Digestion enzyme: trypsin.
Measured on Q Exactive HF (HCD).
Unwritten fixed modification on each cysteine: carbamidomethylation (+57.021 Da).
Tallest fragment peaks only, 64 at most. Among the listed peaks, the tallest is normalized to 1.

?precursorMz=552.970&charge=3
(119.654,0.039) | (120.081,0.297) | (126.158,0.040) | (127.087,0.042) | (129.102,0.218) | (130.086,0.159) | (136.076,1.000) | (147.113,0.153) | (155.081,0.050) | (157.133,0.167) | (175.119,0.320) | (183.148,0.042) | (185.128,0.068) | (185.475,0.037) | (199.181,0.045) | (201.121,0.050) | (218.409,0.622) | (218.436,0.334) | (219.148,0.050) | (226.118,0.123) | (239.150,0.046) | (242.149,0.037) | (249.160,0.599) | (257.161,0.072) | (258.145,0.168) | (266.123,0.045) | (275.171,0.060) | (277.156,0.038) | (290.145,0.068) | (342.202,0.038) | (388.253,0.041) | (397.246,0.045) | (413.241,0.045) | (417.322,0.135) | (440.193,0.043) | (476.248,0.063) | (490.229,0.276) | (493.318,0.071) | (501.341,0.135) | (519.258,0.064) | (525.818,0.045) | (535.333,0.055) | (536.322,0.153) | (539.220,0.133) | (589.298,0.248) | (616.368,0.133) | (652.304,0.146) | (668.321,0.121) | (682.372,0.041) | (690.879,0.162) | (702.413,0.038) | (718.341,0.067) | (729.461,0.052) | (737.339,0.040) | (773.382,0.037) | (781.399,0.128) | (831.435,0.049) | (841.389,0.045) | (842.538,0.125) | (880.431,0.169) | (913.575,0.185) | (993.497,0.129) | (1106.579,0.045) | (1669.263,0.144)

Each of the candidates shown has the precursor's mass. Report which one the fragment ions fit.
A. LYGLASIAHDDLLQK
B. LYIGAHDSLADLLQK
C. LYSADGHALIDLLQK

C. Number of matched b and y ions: 7 for A, 7 for B and 11 for C.

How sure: 99%
Fragment assignments: {"y1-H2O": 129.10, "y1-NH3": 130.09, "imm. Y": 136.08, "y1": 147.11, "a2": 249.16, "y2-H2O": 257.16, "y2-NH3": 258.15, "int(GHA)": 266.12, "y2": 275.17, "b2": 277.16, "int(LID)": 342.20, "y3": 388.25, "int(ALID)": 413.24, "y4": 501.34, "y9++": 525.82, "y5": 616.37, "y13-NH3++": 682.37, "y13++": 690.88, "y6": 729.46, "y7": 842.54, "y8": 913.58}